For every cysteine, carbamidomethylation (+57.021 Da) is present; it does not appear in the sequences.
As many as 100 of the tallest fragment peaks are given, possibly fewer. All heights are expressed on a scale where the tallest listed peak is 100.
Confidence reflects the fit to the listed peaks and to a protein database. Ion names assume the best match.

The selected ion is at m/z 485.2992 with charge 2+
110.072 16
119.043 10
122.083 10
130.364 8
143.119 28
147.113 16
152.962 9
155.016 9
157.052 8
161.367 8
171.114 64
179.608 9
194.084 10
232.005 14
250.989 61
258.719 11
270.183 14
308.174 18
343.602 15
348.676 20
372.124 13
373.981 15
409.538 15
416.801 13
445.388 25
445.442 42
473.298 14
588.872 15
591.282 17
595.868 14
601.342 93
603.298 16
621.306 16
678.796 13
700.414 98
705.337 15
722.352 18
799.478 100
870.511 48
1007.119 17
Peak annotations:
601.342 y5
700.414 y6
799.478 y7
870.511 y8
171.114 b2
270.183 b3
143.119 a2
Likeliest peptide: VAVVNQIAR
Estimated confidence: 0.75
Next best: none
Measured neutral mass: 968.584 Da

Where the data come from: Organism(s): Homo sapiens. Peptides were fragmented with HCD.